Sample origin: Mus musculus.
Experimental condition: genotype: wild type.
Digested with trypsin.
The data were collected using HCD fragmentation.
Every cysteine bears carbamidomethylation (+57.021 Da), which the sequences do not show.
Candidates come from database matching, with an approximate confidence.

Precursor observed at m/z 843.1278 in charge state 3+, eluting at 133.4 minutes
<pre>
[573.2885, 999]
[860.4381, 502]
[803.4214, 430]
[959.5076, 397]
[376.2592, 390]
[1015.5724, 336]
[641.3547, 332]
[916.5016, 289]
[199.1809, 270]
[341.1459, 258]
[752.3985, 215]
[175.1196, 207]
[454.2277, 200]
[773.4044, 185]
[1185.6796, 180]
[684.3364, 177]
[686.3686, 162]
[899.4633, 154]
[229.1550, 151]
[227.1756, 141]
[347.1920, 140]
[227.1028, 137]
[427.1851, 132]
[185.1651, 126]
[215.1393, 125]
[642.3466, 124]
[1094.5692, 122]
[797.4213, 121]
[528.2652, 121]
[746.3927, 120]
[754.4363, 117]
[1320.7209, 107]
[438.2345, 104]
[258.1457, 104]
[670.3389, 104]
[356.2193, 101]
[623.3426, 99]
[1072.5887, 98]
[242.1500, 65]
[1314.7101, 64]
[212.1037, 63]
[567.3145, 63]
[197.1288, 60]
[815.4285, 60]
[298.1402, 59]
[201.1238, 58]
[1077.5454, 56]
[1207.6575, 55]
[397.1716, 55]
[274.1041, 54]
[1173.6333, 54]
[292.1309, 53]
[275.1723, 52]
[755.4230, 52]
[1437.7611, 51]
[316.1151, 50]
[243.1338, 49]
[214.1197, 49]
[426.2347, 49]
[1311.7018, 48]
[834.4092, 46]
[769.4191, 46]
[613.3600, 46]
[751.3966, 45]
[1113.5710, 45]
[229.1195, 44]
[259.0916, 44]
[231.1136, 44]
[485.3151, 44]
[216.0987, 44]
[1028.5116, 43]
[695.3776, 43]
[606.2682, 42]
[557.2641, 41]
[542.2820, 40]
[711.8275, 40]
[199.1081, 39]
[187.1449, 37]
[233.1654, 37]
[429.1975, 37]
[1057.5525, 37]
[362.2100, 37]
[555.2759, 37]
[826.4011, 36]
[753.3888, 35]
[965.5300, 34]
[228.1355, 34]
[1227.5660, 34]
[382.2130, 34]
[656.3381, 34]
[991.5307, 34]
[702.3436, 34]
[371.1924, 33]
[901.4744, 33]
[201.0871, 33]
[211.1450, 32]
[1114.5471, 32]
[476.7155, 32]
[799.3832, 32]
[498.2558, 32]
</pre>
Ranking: {"LIEEGVLPNEIFTIVSSIPEAEK": "99%"}
Modifications: none | Elemental formula: C115H187N25O38 | Calculated monoisotopic mass: 2526.3469 Da | Error: +5.8 ppm | Matched intensity: 47% | Cleavages seen: 16 of 22 | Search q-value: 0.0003 | Organism: Mus musculus | Observed mass: 2526.362 Da
Peak labels: 199.1809 [a2]; 227.1756 [b2]; 258.1457 [y2-H2O]; 298.1402 [int(PEA)]; 316.1151 [int(EEG)]; 341.1459 [int(PNE)]; 347.1920 [y3]; 356.2193 [b3]; 362.2100 [int(IFT)]; 427.1851 [int(PEAE)]; 429.1975 [int(IEEG)]; 454.2277 [int(LPNE)]; 542.2820 [b5]; 555.2759 [y5-H2O]; 573.2885 [y5]; 613.3600 [a6]; 623.3426 [b6-H2O]; 641.3547 [b6]; 686.3686 [y6]; 702.3436 [int(PNEIFT)]; 754.4363 [b7]; 773.4044 [y7]; 860.4381 [y8]; 959.5076 [y9]; 965.5300 [b9]; 1072.5887 [y10]; 1077.5454 [b10-NH3]; 1094.5692 [b10]; 1173.6333 [y11]; 1207.6575 [b11]; 1320.7209 [y12]; 1437.7611 [b13-H2O]